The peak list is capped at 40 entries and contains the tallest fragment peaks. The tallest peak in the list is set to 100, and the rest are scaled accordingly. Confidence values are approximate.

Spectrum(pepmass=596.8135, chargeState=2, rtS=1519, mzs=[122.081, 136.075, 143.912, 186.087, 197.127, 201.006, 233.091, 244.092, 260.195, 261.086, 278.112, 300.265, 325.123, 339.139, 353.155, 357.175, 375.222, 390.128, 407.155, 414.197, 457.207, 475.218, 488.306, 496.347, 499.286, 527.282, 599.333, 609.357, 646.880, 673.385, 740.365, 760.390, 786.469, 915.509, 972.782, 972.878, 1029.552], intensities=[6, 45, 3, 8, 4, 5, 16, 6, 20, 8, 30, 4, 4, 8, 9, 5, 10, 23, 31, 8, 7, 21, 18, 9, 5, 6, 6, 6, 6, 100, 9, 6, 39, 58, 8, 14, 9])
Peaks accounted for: 260.195 y2 +LK, 375.222 y3 +D, 488.306 y4 +I, 673.385 y6 +GQ, 786.469 y7 +L, 915.509 y8 +E, 1029.552 y9 +N, 278.112 b2 +YN, 407.155 b3 +E, 599.333 y5-NH3, 261.086 b2-NH3, 390.128 b3-NH3, 186.087 internal GQ, 244.092 internal NE, 357.175 internal NEL, 414.197 internal NELG, 136.075 imm(Y)
Assignment: YNELGQIDLK
Confidence in the match: very strong, 99%
Chemical formula: C53H85N13O18 | Theoretical neutral mass: 1191.6136 Da | Share of listed intensity explained: 73% | Bond coverage: 7 of 9 | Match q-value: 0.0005 | Organism: Spironucleus salmonicida | Precursor neutral mass: 1191.612 Da

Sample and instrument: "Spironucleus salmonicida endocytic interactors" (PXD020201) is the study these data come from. Biological source: Spironucleus salmonicida. Conditions of this sample: extract: native anti-HA co-immunoprecipitation eluate. Protein cleavage by trypsin. Mass spectrometer: Orbitrap Fusion Lumos.